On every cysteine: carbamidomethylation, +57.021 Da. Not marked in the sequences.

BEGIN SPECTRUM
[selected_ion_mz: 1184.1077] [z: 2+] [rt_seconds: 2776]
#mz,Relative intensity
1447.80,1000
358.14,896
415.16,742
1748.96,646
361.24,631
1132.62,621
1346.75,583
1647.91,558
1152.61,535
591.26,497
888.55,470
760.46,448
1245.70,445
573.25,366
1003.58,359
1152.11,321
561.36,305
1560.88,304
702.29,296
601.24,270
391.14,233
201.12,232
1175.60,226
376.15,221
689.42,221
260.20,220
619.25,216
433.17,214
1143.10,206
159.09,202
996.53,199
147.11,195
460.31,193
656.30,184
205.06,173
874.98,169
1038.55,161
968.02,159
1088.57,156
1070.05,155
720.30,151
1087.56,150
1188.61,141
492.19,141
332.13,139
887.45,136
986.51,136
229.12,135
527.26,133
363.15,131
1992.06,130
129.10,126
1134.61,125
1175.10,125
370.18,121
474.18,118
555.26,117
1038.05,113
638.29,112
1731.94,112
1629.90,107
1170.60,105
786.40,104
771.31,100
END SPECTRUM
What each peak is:
y1-H2O: 129.10
y1: 147.11
W immonium: 159.09
a2: 201.12
internal-M(+15.99)G: 205.06
b2: 229.12
y2: 260.20
b3-H2O: 358.14
y3: 361.24
b3: 376.15
internal-M(+15.99)GW: 391.14
b4-H2O: 415.16
b4: 433.17
y4: 460.31
internal-M(+15.99)GWT: 492.19
b5-CH4SO: 555.26
y5: 561.36
a5: 591.26
b5-H2O: 601.24
b5: 619.25
b6-CH4SO: 656.30
y6: 689.42
b6-H2O: 702.29
b6: 720.30
y7: 760.46
y16^2: 874.98
y8: 888.55
y17^2: 968.02
y18^2: 996.53
y9: 1003.58
y19-CH4SO^2: 1038.05
y19-CH4SO^2 isotope: 1038.55
y19^2: 1070.05
y10: 1132.62
parent-CH4SO^2: 1152.11
parent-CH4SO^2 isotope: 1152.61
parent-H2O^2: 1175.10
parent-NH3^2: 1175.60
y11: 1245.70
y12: 1346.75
y13: 1447.80
y14: 1560.88
y15-H2O: 1629.90
y15: 1647.91
y16-NH3: 1731.94
y16: 1748.96
y18: 1992.06
Peptide call: EVM(+15.99)GWTSLTTLEDKAQTVTLK
Confidence: 50%
Alternatives: EVM(+15.99)GWTSLTTIEDKAQTVTLK, 50%
Measured neutral mass: 2366.201 Da

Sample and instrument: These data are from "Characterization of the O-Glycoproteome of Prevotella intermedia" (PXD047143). The analysed material came from Prevotella intermedia ATCC 25611 = DSM 20706. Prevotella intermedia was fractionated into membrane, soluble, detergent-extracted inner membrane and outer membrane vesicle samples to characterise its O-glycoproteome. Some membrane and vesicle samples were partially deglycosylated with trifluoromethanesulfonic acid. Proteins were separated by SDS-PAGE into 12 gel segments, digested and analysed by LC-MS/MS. Conditions of this sample: strain: ATCC 25611. The digest was prepared with trypsin. Instrument | Orbitrap Fusion Lumos.